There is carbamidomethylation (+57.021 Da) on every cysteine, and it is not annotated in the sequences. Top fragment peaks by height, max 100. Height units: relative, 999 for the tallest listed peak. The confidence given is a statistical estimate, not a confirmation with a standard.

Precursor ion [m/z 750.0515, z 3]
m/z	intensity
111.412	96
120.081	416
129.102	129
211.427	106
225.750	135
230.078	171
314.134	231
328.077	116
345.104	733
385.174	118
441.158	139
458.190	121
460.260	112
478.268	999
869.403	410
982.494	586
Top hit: DNDLLVLPTDAVLFEDPSFK
Confidence: 0.90
Mods: none | Elemental formula: C103H158N22O34 | Calculated mass: 2247.1311 Da | Error: +0.7 ppm | Intensity explained: 90% | Cleavages seen: 6 of 19 | Precursor neutral mass: 2247.133 Da
What each peak is: 120.081 is immonium F, 129.102 is y1-H2O+, 230.078 is b2+, 314.134 is PTD internal, 328.077 is b3-NH3+, 345.104 is b3+, 385.174 is PTDA internal, 458.190 is b4+, 460.260 is y4-H2O+, 478.268 is y4+, 869.403 is y7+, 982.494 is y8+

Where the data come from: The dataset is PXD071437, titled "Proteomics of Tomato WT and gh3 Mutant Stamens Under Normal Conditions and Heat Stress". Sample organism: Solanum lycopersicum. Protease: trypsin. Data acquired on Q Exactive.